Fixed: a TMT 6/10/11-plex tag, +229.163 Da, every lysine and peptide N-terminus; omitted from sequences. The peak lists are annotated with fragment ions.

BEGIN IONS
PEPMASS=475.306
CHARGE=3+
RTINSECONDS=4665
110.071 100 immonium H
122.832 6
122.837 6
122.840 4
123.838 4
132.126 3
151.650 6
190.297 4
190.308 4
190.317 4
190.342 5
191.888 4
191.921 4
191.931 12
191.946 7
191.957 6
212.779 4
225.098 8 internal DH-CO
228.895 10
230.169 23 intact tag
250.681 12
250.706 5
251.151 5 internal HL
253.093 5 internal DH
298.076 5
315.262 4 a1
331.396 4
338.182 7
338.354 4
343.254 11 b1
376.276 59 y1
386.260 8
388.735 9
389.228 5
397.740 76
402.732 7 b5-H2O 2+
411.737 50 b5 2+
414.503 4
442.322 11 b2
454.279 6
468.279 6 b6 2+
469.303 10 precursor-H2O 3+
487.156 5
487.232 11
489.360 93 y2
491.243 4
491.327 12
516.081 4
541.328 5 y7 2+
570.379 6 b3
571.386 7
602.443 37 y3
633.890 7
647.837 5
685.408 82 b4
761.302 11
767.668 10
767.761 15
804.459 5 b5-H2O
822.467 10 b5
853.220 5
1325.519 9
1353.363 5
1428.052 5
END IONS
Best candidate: IVQDHLIK, probability 99%
Mods: only the fixed ones
Theoretical neutral mass: 1422.8964 Da
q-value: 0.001
Order not shown by the fragments: none

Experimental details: Sample organism: Lacticaseibacillus rhamnosus. Conditions of this sample: strain: BS-Pro-8 (KCTC 15876BP); material: bacterial vesicles (extracellular vesicles and cell-derived vesicles, pooled); method: TMT 6-plex, nano-LC C18, Orbitrap Exploris 480; tmt channels: extracellular vesicles and cell-derived vesicles. Protease: trypsin. Fragmentation | HCD.